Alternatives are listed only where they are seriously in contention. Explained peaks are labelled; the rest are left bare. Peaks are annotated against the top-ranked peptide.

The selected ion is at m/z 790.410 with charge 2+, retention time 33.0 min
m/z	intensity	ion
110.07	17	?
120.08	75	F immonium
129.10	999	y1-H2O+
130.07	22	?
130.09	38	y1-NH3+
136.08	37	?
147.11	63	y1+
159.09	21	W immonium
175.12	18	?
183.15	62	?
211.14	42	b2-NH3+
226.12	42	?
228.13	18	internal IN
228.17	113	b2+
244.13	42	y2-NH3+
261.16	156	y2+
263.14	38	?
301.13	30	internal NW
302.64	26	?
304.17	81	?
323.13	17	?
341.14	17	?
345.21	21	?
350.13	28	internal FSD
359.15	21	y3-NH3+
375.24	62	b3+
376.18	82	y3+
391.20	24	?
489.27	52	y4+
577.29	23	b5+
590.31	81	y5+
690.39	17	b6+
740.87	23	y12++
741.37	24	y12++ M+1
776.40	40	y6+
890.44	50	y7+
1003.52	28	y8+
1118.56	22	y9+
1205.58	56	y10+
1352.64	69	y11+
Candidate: VKFSDINWTIDNK
ID confidence: very high, 99%
Protein: Prolyl endopeptidase (A0A068YA74)

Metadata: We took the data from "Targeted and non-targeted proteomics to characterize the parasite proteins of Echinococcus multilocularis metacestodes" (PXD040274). Taxonomy: Echinococcus multilocularis. Recorded for this sample: material: metacestode vesicle tissue; method: nanoLC C18, Q Exactive, data-dependent label-free. The enzyme used for digestion was trypsin. Tandem mass spectra were obtained by HCD.